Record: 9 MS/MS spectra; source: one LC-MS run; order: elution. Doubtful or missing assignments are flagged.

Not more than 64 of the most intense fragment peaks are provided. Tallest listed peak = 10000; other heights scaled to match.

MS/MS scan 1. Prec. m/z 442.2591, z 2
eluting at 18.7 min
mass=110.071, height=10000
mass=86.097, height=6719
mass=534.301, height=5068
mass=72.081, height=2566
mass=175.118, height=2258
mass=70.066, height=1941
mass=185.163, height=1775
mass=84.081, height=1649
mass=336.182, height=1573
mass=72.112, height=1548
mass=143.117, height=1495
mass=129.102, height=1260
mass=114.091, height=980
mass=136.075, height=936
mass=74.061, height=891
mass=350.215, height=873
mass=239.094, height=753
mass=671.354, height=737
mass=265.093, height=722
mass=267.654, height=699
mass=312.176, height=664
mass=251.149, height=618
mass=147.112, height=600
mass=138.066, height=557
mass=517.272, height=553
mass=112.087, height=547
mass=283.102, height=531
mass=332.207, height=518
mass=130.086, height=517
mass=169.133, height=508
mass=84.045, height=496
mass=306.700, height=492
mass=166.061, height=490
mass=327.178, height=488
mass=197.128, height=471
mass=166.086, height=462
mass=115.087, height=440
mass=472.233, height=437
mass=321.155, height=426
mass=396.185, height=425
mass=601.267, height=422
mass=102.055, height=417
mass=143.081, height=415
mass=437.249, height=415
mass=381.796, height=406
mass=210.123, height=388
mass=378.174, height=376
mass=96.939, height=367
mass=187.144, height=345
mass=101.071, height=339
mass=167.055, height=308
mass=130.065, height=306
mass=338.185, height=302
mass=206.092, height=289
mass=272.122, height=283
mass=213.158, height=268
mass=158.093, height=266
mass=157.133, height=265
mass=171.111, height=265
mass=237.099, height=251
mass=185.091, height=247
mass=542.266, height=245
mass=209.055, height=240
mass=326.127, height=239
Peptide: VIHPVYR (probable)
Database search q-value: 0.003; Taxon: Nitrospira moscoviensis
Annotated peaks: y1 +R at 175.118, y2 +Y at 338.185, y3 +V at 437.249, y4 +P at 534.301, y4^2 at 267.654, y5 +H at 671.354, y5^2 at 336.182, b2 +VI at 213.158, b3 +H at 350.215, y1-NH3 at 158.093, y2-NH3 at 321.155, y4-NH3 at 517.272, b3-H2O at 332.207, a2 at 185.163, internal-PV-CO at 169.133, internal-PV at 197.128, internal-IH at 251.149, imm. P at 70.066, imm. V at 72.081, imm. L/I at 86.097, imm. H at 110.071, imm. R-NH3 at 112.087, imm. Y at 136.075

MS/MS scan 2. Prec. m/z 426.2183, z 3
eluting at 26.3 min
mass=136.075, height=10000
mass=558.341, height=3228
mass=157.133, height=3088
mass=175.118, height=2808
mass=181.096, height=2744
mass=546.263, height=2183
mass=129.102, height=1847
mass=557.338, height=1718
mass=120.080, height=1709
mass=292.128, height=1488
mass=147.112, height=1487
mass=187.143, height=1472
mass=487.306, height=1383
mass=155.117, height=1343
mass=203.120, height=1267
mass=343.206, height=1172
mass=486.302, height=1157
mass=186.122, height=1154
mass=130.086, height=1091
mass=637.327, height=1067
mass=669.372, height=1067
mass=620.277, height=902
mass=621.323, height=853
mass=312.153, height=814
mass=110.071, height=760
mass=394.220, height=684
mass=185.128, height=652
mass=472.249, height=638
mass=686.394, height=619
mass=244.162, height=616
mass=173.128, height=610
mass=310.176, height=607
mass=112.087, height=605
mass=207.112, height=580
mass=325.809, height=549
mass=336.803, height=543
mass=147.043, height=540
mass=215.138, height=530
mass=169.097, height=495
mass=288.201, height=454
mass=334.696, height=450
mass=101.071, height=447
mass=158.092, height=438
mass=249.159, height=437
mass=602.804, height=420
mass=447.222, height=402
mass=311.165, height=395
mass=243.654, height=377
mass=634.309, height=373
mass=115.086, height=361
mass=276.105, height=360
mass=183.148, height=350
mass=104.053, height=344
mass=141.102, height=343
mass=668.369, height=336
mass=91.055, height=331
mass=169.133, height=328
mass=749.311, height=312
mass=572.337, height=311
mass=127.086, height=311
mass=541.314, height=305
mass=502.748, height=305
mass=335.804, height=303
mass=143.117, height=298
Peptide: ALSFRNDEPAR picked at isotope +1 (secure)
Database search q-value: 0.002; Taxon: Nitrospira moscoviensis
Annotated peaks: y1 +R at 175.118, y3 +PA at 343.206, y4 +E at 472.249, y8^2 at 502.748, y9^2 +S at 546.263, y10^2 +L at 602.804, b2 +AL at 185.128, y1-NH3 at 158.092, a2 at 157.133, a3 at 244.162, imm. R-NH3 at 112.087, imm. F at 120.080

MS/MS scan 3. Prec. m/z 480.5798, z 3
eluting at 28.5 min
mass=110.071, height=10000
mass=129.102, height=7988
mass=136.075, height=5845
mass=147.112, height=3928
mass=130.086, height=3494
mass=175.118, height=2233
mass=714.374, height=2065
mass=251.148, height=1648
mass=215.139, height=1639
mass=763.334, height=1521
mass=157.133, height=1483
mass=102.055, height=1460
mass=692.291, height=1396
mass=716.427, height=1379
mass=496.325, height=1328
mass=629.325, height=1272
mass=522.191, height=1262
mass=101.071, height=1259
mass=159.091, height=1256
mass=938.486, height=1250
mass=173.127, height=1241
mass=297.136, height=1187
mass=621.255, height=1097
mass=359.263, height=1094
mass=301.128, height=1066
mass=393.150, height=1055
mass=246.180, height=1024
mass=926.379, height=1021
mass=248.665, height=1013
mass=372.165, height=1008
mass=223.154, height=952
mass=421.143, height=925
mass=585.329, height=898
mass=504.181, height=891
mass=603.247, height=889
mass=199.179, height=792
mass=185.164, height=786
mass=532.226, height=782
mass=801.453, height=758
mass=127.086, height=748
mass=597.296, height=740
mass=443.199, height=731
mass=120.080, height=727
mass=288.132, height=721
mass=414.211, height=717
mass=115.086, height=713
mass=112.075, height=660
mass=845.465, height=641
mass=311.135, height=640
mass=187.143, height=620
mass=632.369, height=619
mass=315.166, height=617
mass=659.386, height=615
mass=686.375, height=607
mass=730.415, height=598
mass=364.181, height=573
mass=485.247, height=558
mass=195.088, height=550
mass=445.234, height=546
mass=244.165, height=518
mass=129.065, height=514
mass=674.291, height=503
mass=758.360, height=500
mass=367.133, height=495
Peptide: EN[Deamidated]GHTVAAYHLVK (probable)
Taxon: Nitrospira moscoviensis
Annotated peaks: y1 +K at 147.112, y2 +V at 246.180, y3 +L at 359.263, y4 +H at 496.325, y4^2 at 248.665, y5 +Y at 659.386, y6 +A at 730.415, y7 +A at 801.453, y1-H2O at 129.102, y1-NH3 at 130.086, b4-H2O at 421.143, b5-H2O at 522.191, b6-H2O at 621.255, b6-H2O^2 at 311.135, b7-H2O at 692.291, b8-H2O at 763.334, b10-H2O^2 at 532.226, a1 at 102.055, internal-GH at 195.088, internal-HL-CO at 223.154, internal-HL at 251.148, internal-YH at 301.128, internal-AYH at 372.165, internal-YHL at 414.211, internal-AAYH at 443.199, internal-AYHL at 485.247, imm. H at 110.071, imm. Y at 136.075

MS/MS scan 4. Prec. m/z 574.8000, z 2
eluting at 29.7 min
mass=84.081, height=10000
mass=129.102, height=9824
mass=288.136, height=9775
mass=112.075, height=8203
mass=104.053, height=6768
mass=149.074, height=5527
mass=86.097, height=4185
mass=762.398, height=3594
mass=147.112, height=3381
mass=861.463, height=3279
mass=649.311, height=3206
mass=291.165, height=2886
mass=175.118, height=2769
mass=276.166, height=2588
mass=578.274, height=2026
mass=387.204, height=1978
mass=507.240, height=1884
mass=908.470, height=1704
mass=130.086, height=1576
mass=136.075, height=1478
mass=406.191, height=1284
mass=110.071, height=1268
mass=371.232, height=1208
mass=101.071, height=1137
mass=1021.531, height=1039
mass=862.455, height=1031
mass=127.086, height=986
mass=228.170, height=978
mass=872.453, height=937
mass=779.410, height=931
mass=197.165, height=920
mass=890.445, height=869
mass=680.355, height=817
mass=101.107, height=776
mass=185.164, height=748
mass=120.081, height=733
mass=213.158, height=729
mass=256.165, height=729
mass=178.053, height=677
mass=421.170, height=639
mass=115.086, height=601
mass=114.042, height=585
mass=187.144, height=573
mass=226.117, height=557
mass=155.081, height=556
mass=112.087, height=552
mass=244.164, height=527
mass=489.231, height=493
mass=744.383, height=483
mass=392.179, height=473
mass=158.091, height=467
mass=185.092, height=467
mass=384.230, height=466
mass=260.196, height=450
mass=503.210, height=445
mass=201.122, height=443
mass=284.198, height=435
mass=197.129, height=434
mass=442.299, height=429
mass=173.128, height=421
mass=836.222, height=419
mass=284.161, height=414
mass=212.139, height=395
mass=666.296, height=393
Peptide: MK[Formyl]VLAATDGSK (favoured); alternatively [Formyl]-MKVLAATDGSK (outside chance)
Taxon: Nitrospira moscoviensis
Annotated peaks for the first candidate: y1 +K at 147.112, y3 +GS at 291.165, y4 +D at 406.191, y5 +T at 507.240, y6 +A at 578.274, y7 +A at 649.311, y8 +L at 762.398, y9 +V at 861.463, b2 +MK[Formyl] at 288.136, b3 +V at 387.204, y1-H2O at 129.102, y1-NH3 at 130.086, y5-H2O at 489.231, y8-H2O at 744.383, internal-VL-CO at 185.164, internal-VL at 213.158, internal-K[Formyl]V-CO at 228.170, internal-K[Formyl]V at 256.165, internal-VLA at 284.198, imm. K-NH3 at 84.081, imm. L/I at 86.097, imm. K at 101.107, imm. M at 104.053

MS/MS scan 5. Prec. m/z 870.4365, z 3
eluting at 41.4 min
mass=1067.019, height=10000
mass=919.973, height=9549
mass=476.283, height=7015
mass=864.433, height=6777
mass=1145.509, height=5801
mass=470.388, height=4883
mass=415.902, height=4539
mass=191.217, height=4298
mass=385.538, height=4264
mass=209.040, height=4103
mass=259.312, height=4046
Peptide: RGEAIQDSQIPSRPGPEAQDTSIR picked at isotope +1 (uncertain)
Annotated peaks: y4 at 476.283, y17^2 at 919.973, b20^2 at 1067.019, p-NH3^3 at 864.433

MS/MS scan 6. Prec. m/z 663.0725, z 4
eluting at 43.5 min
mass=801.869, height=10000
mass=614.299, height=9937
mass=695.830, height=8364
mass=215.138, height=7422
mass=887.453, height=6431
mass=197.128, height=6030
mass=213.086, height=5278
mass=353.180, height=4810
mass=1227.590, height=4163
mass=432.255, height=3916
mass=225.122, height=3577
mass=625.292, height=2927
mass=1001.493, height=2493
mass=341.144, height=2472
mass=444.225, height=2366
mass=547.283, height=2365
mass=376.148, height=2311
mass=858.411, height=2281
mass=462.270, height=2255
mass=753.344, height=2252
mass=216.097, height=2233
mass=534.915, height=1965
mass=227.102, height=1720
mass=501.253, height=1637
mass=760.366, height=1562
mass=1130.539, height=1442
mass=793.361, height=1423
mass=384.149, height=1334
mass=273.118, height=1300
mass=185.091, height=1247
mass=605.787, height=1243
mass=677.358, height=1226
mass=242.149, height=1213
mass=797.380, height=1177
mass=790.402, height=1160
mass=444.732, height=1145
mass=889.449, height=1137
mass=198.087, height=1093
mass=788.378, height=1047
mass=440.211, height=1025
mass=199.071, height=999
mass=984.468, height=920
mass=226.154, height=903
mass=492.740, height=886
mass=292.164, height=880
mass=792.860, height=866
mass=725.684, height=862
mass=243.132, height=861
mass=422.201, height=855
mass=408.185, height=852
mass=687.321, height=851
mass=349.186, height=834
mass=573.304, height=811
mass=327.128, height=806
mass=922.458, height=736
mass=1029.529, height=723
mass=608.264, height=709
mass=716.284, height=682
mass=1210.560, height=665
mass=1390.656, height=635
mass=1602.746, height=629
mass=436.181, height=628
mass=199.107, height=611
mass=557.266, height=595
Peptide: unknown

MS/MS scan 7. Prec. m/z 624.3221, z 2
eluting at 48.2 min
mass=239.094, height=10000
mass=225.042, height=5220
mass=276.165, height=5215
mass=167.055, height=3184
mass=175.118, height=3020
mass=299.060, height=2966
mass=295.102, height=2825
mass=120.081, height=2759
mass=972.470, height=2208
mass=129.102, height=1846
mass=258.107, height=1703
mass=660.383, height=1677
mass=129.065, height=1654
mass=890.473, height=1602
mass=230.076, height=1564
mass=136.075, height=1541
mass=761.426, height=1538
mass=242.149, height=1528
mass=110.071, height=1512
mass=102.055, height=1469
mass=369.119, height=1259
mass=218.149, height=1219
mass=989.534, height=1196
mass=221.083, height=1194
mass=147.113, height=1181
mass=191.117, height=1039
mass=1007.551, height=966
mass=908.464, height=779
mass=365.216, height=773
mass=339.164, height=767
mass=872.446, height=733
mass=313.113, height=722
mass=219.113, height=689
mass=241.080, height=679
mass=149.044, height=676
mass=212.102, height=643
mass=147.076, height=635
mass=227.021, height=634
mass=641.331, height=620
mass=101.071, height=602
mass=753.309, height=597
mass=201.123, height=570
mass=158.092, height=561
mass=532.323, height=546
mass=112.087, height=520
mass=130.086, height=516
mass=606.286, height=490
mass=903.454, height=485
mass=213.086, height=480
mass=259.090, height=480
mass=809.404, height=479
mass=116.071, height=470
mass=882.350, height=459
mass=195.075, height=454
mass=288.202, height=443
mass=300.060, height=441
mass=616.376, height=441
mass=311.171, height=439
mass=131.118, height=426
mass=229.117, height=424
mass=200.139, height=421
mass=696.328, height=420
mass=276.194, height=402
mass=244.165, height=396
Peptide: EQVETGAMLLR picked at isotope +1 (probable)
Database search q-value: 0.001; Taxon: Nitrospira moscoviensis
Annotated peaks: y1 +R at 175.118, y2 +L at 288.202, y4 +ML at 532.323, y6 +GA at 660.383, y7 +T at 761.426, y8 +E at 890.473, y9 +V at 989.534, b2 +EQ at 258.107, y1-NH3 at 158.092, b2-NH3 at 241.080, b3-H2O at 339.164, a1 at 102.055, imm. Q at 101.071, imm. R-NH3 at 112.087

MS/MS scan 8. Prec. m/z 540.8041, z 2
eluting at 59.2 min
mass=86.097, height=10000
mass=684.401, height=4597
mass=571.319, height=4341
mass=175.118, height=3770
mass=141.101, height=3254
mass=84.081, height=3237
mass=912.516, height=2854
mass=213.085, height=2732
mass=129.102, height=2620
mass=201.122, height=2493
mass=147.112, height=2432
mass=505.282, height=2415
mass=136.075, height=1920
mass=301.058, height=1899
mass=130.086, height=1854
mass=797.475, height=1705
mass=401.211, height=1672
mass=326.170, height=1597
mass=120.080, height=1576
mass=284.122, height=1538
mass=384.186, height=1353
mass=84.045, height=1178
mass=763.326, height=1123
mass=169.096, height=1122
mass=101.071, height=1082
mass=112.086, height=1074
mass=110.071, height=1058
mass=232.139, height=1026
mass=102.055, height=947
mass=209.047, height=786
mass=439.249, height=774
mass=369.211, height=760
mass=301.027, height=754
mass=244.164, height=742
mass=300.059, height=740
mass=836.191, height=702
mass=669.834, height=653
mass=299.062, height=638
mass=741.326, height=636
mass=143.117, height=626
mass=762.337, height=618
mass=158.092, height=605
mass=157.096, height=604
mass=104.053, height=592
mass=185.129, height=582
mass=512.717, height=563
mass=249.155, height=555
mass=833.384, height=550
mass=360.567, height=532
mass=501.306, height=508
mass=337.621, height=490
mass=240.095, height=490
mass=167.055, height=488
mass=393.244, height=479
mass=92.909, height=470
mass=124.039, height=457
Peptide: APN[Deamidated]LLGLPER (secure)
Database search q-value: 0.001; Taxon: Nitrospira moscoviensis
Annotated peaks: y1 +R at 175.118, y3 +PE at 401.211, y5 +GL at 571.319, y6 +L at 684.401, y7 +L at 797.475, y8 +N[Deamidated] at 912.516, y9^2 +P at 505.282, b2 +AP at 169.096, b3 +N[Deamidated] at 284.122, y1-NH3 at 158.092, y3-NH3 at 384.186, a2 at 141.101, internal-PN[Deamidated] at 213.085, internal-PN[Deamidated]L at 326.170, imm. E-H2O at 84.045, imm. L/I at 86.097, imm. E at 102.055, imm. R-NH3 at 112.086

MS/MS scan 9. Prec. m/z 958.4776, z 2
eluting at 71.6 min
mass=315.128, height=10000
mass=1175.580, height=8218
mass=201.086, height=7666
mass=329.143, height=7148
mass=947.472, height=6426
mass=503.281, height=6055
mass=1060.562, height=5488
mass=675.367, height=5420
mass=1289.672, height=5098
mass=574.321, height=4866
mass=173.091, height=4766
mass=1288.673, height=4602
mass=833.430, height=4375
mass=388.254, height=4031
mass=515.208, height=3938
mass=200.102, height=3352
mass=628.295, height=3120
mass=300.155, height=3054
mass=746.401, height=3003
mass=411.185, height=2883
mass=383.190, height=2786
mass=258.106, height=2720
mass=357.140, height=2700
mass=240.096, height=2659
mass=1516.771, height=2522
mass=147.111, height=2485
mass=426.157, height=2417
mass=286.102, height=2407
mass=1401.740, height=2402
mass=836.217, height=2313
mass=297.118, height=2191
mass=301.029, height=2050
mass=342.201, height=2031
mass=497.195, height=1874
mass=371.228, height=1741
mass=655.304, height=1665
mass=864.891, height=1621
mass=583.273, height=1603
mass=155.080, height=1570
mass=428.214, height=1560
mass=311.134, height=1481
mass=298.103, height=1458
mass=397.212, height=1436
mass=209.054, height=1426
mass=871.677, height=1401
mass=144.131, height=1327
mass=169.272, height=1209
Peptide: AEQADLLDINSATADQLK (secure)
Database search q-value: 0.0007; Taxon: Nitrospira moscoviensis
Annotated peaks: y1 +K at 147.111, y3 +QL at 388.254, y4 +D at 503.281, y5 +A at 574.321, y6 +T at 675.367, y7 +A at 746.401, y8 +S at 833.430, y9 +N at 947.472, y10 +I at 1060.562, y11 +D at 1175.580, y12 +L at 1288.673, y13 +L at 1401.740, y14 +D at 1516.771, b2 +AE at 201.086, b3 +Q at 329.143, b5 +AD at 515.208, b6 +L at 628.295, y3-NH3 at 371.228, b3-H2O at 311.134, b5-H2O at 497.195, a2 at 173.091, internal-QA at 200.102, internal-EQ-H2O at 240.096, internal-EQ at 258.106, internal-ADL at 300.155, internal-QAD at 315.128, internal-DLL at 342.201, internal-QADL at 428.214, y12 iso1 at 1289.672

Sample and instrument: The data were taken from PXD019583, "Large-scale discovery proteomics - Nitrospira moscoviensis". This sample is of Nitrospira moscoviensis origin. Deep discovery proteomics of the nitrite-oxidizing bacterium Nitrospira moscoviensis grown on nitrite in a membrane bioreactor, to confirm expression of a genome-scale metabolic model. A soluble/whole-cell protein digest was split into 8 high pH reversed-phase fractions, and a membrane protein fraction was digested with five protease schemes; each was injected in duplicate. Recorded for this sample: run type: fraction series; strain: M-1; genome: NZ_CP011801.1; material: cells; medium: NOB mineral salts medium with nitrite; setting: membrane bioreactor, steady state; extract: soluble protein fraction, high pH reversed-phase fractionated; fraction: high pH fraction 3. The proteins underwent trypsin digestion. Tandem mass spectra were obtained on Q Exactive.